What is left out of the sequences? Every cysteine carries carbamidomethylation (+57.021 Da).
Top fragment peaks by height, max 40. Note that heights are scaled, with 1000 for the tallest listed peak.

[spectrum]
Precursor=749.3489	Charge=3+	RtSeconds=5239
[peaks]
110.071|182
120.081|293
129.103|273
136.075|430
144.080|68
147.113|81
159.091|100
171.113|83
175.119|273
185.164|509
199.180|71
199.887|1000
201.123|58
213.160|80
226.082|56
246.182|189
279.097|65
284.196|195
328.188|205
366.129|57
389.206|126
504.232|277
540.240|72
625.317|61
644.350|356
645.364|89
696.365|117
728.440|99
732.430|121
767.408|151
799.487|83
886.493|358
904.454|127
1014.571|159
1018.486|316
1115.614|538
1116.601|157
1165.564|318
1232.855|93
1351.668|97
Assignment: VIDMYSDAWFNHAAYTSVR (prob. 0.90)
Elemental formula: C102H144N26O30S
Calculated monoisotopic mass: 2245.0262 Da
Mass error: -0.6 ppm
Share of listed intensity explained: 37%
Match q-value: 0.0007
Protein: Carboxylic ester hydrolase (408395, A0A7M7TEU3)
Taxon: Apis mellifera
Observed mass: 2245.025 Da
Peak identities:
m/z 175.119: y1
m/z 696.365: y6
m/z 767.408: y7
m/z 904.454: y8
m/z 1165.564: y10
m/z 1351.668: y11
m/z 213.160: b2
m/z 328.188: b3
m/z 185.164: a2
m/z 366.129: internal-YSD
m/z 110.071: imm(H)
m/z 120.081: imm(F)
m/z 136.075: imm(Y)
m/z 159.091: imm(W)

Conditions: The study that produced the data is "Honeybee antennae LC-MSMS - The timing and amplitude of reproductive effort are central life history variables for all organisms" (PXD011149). Sample source (organism): Apis mellifera. Digested with trypsin. Instrument used: Q Exactive.